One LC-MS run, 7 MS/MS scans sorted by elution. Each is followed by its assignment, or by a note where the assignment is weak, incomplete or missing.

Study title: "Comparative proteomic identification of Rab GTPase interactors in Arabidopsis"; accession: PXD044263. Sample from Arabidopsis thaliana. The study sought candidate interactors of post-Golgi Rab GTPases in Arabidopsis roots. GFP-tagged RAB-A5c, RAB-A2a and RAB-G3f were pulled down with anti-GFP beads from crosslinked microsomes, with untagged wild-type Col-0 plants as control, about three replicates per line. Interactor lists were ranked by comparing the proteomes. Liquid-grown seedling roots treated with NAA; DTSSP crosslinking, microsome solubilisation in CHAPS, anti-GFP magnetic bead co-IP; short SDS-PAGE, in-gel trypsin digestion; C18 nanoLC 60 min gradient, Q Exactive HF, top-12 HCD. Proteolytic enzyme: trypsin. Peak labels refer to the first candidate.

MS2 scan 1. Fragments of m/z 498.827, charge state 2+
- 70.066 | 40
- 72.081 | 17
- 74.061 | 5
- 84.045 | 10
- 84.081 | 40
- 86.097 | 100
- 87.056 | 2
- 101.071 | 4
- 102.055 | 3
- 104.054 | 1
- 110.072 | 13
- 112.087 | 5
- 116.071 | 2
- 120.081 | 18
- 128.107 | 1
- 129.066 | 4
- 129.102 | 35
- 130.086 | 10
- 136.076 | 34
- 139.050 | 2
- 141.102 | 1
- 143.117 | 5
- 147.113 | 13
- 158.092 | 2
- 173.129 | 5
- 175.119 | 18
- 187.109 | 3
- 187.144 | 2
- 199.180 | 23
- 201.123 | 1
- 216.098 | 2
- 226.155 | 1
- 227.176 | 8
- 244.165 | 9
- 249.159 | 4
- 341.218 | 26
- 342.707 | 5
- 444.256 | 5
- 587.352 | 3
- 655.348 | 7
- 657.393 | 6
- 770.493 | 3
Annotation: 70.066 -> Imm-P; 74.061 -> Imm-T; 84.081 -> Imm-K-NH3; 86.097 -> Imm-L/I; 129.102 -> y1-H2O+; 130.086 -> y1-NH3+; 147.113 -> y1+; 173.129 -> internal IS-CO; 199.180 -> a2+; 201.123 -> internal IS; 226.155 -> y2-H2O+; 227.176 -> b2+; 244.165 -> y2+; 341.218 -> y3+; 657.393 -> y6+
ID: IIISTKPPK, more likely than not / ILISTKPPK, less likely
Mass alone cannot separate the I and L versions.
Precursor neutral mass: 995.639 Da

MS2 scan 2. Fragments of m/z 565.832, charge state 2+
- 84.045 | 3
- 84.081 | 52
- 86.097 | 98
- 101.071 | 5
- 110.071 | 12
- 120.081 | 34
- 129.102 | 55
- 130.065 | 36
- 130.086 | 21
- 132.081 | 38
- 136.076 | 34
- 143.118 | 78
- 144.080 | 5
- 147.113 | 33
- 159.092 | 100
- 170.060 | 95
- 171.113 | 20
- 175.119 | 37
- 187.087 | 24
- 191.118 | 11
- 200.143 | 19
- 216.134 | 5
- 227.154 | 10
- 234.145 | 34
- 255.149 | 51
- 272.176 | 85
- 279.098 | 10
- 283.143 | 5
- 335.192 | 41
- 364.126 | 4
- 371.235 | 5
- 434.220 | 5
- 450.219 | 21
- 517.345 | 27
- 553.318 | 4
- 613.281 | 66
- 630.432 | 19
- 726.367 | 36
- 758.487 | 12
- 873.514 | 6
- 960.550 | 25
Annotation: 84.045 -> Imm-Q-NH3; 84.081 -> Imm-K-NH3; 86.097 -> Imm-L/I; 101.071 -> Imm-Q; 143.118 -> a2+; 171.113 -> b2+; 175.119 -> y1+; 371.235 -> y6-NH3++; 517.345 -> y4+; 630.432 -> y5+; 758.487 -> y6+; 873.514 -> y7+; 960.550 -> y8+
ID: GLSDQITLKR, almost certain
Intensity explained: 30%
Bond coverage: 6 of 9
Precursor neutral mass: 1129.649 Da

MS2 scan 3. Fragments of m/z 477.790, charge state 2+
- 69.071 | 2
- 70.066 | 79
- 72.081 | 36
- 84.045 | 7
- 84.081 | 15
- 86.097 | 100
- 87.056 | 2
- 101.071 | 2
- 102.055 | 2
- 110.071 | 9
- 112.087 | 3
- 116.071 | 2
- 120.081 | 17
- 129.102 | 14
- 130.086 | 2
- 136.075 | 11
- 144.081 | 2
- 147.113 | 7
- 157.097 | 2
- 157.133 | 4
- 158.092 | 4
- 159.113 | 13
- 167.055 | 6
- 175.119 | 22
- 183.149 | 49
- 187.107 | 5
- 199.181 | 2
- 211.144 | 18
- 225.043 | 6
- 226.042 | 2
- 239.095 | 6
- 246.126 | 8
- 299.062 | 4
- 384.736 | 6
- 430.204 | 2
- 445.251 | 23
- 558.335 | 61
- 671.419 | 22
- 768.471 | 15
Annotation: 70.066 -> Imm-P; 72.081 -> Imm-V; 86.097 -> Imm-L/I; 87.056 -> Imm-N; 112.087 -> Imm-R-NH3; 158.092 -> y1-NH3+; 159.113 -> a2+; 175.119 -> y1+; 183.149 -> internal PI-CO; 187.107 -> b2+; 211.144 -> internal PI; 384.736 -> y7++; 445.251 -> y4+; 558.335 -> y5+; 671.419 -> y6+; 768.471 -> y7+
ID: VSPILGNVR, almost certain
Intensity explained: 78%
Bond coverage: 5 of 8
Precursor neutral mass: 953.565 Da

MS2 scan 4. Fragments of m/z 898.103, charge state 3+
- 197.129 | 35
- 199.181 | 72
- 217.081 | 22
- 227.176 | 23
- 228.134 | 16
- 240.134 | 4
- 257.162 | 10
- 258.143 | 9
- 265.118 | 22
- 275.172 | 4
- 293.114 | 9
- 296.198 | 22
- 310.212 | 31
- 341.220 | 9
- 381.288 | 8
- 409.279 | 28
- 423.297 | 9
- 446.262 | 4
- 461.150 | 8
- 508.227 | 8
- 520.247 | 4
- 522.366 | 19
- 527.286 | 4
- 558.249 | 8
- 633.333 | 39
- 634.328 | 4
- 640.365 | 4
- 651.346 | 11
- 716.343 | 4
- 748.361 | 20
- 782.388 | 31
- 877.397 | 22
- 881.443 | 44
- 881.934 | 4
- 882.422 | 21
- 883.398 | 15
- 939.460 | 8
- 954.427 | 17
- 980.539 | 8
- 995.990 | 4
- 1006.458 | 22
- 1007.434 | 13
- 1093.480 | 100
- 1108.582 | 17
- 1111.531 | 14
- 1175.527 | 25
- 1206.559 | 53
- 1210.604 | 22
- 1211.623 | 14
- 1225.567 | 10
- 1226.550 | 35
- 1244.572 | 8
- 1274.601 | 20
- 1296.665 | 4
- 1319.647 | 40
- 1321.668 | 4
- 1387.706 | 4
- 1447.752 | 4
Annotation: 228.134 -> internal GAV; 257.162 -> y2-H2O+; 258.143 -> y2-NH3+; 265.118 -> a2+; 275.172 -> y2+; 293.114 -> b2+; 508.227 -> internal VMNY; 634.328 -> y5-NH3+; 651.346 -> y5+; 782.388 -> y6+; 883.398 -> b7+; 954.427 -> b8+; 980.539 -> y8+; 1108.582 -> y10+; 1226.550 -> b11+; 1296.665 -> y12+
ID: YETDKM(ox)VASGQVASTGAVVMNYVQK, highly likely
Intensity explained: 21%
Bond coverage: 10 of 24
Precursor neutral mass: 2691.287 Da

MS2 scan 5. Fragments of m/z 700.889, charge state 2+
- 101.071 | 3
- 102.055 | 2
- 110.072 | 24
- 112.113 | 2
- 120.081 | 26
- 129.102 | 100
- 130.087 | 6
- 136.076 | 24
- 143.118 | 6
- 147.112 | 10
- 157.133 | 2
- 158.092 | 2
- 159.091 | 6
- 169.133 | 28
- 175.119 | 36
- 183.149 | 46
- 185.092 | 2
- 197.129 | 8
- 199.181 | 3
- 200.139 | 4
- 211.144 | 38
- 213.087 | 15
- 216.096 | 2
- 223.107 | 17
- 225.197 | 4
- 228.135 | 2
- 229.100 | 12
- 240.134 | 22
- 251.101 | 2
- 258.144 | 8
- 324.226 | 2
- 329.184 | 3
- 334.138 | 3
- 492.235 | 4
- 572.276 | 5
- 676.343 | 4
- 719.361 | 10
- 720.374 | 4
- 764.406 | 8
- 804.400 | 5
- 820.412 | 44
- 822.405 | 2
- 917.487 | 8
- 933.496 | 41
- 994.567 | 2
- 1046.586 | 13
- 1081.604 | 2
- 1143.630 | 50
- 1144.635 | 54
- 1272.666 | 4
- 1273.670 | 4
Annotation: 102.055 -> Imm-E; 158.092 -> y1-NH3+; 159.091 -> Imm-W; 175.119 -> y1+; 240.134 -> b2-H2O+; 258.144 -> b2+; 324.226 -> internal PLI; 329.184 -> internal ITN; 492.235 -> y3+; 719.361 -> y5+; 820.412 -> y6+; 933.496 -> y7+; 1046.586 -> y8+; 1143.630 -> y9+; 1144.635 -> y9+ isotope; 1272.666 -> y10+; 1273.670 -> y10+ isotope
ID: KEPLITNIMWR, almost certain
Intensity explained: 42%
Bond coverage: 8 of 10
Precursor neutral mass: 1399.763 Da

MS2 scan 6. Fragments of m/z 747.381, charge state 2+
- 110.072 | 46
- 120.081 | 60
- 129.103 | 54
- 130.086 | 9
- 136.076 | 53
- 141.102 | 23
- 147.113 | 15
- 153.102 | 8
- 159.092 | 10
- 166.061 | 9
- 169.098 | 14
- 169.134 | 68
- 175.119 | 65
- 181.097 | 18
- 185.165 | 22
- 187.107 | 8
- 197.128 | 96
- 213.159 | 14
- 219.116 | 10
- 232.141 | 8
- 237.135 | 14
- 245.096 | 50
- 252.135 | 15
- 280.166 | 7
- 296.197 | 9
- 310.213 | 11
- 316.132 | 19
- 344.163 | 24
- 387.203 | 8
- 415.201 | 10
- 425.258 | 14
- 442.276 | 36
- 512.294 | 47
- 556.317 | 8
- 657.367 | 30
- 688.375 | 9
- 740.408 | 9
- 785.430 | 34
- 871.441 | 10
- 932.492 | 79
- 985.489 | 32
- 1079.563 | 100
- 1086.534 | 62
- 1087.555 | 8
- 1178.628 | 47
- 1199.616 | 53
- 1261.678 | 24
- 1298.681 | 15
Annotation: 120.081 -> Imm-F; 141.102 -> a2+; 169.098 -> b2+; 175.119 -> y1+; 232.141 -> y2+; 252.135 -> b3-CH4SO+; 316.132 -> b3+; 344.163 -> internal PM(ox)V; 387.203 -> a4+; 415.201 -> b4+; 425.258 -> y4-NH3+; 442.276 -> y4+; 556.317 -> y5+; 657.367 -> y6+; 785.430 -> y7+; 932.492 -> y8+; 1079.563 -> y9+; 1178.628 -> y10+
ID: APM(ox)VFFQTNPLGR, almost certain
Intensity explained: 43%
Bond coverage: 10 of 12
Precursor neutral mass: 1492.747 Da

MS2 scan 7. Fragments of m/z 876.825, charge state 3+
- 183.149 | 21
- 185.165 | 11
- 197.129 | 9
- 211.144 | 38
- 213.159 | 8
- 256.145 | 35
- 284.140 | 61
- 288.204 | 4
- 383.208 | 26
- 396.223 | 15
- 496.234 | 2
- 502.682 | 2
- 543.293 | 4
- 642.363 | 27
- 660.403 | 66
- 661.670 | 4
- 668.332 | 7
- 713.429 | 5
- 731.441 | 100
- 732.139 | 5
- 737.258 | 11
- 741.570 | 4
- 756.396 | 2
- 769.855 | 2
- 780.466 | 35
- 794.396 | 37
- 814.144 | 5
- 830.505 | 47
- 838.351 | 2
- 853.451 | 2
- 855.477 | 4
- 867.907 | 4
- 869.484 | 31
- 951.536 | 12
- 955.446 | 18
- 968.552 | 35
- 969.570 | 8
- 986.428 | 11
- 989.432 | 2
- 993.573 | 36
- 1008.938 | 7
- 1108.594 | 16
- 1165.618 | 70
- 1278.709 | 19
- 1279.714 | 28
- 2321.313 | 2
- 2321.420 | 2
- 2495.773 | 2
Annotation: 185.165 -> a2+; 197.129 -> internal VP; 213.159 -> b2+; 256.145 -> internal PW-CO; 284.140 -> internal PW; 288.204 -> y2+; 383.208 -> internal VPW; 396.223 -> internal PGLQ; 543.293 -> internal PGLQF; 642.363 -> internal PGLQFV; 660.403 -> y6+; 713.429 -> y7-H2O+; 731.441 -> y7+; 830.505 -> y8+; 869.484 -> b8+; 951.536 -> b9-NH3+; 968.552 -> b9+; 993.573 -> y9+; 1108.594 -> y10+; 1165.618 -> y11+; 1278.709 -> y12+; 1279.714 -> y12+ isotope
ID: VLNPGLQFVPWVIGDYVAGTLTLR, highly likely
Intensity explained: 73%
Bond coverage: 11 of 23
Source protein: Hypersensitive-induced response protein 3 (HIR3, Q9SRH6)
Location: 27-50
Precursor neutral mass: 2627.453 Da